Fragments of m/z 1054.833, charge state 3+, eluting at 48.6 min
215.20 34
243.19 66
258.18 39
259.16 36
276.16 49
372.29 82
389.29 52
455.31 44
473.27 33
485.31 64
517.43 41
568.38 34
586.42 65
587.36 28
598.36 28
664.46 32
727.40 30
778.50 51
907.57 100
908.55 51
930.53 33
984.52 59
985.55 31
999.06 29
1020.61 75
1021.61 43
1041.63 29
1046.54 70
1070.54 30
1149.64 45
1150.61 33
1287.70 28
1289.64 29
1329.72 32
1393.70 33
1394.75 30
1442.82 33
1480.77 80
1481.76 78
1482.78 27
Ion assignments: {"276.16": "y2 +EK", "389.29": "y3 +I", "517.43": "y4 +Q", "664.46": "y5 +F", "778.50": "y6 +N", "907.57": "y7 +E", "1020.61": "y8 +I", "1149.64": "y9 +E", "1393.70": "y11 +DE", "1480.77": "y12 +S", "243.19": "b2 +IE", "372.29": "b3 +E", "485.31": "b4 +L", "586.42": "b5 +T", "1070.54": "b9", "568.38": "b5-H2O", "215.20": "a2", "587.36": "b5+i", "908.55": "y7+i", "1021.61": "y8+i", "1150.61": "y9+i", "1394.75": "y11+i", "1481.76": "y12+i"}
Top hit: IEELTPEEELEEQLSDEEIENFQIEK
Reliability: 0.99
Lower-ranked matches: -
Modified residues: none | Formula: C136H212N30O56 | Calculated monoisotopic mass: 3161.4663 Da | Intensity explained: 66% | Protein: Uncharacterized protein (Nmar_1396, A9A3N0) | Location: 145-170 | Stretches of unproven order: I1-E2, P6-E9, L10-L14, D16-E17, E25-K26

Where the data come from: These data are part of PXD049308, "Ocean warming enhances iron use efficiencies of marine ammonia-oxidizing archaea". Sampled organism(s): Nitrosopumilus maritimus SCM1. Sample conditions: strain: SCM1; material: whole cells; medium: trace metal clean medium with 1 mM ammonia. Peptides were generated by digestion with trypsin. The spectra were recorded on Orbitrap Fusion. Fragment masses are of low resolution, good to about 0.5 m/z.